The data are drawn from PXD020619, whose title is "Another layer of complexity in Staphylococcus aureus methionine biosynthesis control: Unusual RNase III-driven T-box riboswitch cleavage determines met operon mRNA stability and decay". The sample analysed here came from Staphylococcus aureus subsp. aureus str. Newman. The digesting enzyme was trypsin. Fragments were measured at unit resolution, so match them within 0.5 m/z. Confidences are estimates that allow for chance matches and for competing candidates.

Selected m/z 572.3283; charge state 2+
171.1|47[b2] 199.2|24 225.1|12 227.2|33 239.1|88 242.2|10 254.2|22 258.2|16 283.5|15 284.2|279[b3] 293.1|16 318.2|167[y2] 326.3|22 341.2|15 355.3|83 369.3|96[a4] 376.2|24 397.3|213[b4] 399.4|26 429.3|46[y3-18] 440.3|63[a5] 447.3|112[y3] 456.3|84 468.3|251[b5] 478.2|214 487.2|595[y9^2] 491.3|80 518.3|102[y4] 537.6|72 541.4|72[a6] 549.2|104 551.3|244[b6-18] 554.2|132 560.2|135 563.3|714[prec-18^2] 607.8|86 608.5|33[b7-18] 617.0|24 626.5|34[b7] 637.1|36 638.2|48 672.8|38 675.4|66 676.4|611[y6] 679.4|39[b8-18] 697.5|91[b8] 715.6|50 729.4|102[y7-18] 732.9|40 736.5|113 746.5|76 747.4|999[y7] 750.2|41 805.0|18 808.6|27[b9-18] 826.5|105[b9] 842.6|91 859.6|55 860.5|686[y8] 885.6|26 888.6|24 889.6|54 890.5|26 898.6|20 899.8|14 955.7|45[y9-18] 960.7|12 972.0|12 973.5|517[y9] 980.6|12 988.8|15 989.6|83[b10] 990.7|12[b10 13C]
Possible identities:
  AVIIATGAEYK(+8) (prob. 0.99)
Mass error: -0.5 ppm; Explained intensity: 74%; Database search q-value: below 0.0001; Protein's organism: Staphylococcus aureus; Precursor neutral mass: 1142.642 Da